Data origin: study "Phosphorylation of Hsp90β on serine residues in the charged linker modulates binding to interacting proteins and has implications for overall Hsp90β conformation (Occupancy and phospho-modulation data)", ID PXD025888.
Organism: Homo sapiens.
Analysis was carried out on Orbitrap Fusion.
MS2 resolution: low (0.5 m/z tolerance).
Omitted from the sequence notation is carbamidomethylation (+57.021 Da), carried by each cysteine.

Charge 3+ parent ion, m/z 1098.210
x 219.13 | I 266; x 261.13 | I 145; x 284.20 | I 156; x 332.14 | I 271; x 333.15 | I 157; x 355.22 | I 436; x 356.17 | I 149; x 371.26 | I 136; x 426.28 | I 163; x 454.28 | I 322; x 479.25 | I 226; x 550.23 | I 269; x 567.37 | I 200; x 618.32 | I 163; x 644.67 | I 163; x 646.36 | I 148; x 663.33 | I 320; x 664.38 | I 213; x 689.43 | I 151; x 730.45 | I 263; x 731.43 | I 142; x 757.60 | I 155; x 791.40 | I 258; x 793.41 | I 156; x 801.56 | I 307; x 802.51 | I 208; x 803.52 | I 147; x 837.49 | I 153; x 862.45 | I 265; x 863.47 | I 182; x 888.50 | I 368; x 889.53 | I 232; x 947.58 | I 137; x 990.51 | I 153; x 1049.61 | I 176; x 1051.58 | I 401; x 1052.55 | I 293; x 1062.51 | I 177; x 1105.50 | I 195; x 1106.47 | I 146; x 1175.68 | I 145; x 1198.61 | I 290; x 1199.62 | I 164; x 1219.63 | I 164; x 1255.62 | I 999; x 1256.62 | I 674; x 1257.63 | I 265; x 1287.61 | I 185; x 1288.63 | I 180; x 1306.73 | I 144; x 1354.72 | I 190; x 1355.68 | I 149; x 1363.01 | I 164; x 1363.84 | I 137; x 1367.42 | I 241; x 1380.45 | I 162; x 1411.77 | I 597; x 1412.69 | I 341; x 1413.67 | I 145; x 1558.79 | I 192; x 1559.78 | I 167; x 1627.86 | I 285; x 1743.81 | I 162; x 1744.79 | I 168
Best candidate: AFMEALQAGADISMIGQFGVGFYSAYLVAEK[Label:13C(6)15N(2)]
Probability: 0.99
Other possibilities: -
Bond coverage: 22 of 30
Peak annotations: 219.13 is b2, 284.20 is y2, 332.14 is b3-H2O or b6(2+), 355.22 is y3, 356.17 is y3 M+1, 454.28 is y4, 479.25 is b4, 550.23 is b5, 567.37 is y5, 663.33 is b6, 730.45 is y6, 731.43 is y6 M+1, 791.40 is b7, 801.56 is y7, 862.45 is b8, 863.47 is b8 M+1, 888.50 is y8, 889.53 is y8 M+1, 990.51 is b10, 1051.58 is y9, 1052.55 is y9 M+1, 1105.50 is b11, 1106.47 is b11 M+1, 1198.61 is y10, 1199.62 is y10 M+1, 1255.62 is y11, 1256.62 is y11 M+1, 1287.61 is b13-H2O, 1306.73 is y25-H2O(2+), 1354.72 is y12, 1355.68 is y12 M+1, 1411.77 is y13, 1412.69 is y13 M+1, 1558.79 is y14, 1559.78 is y14 M+1, 1743.81 is y16, 1744.79 is y16 M+1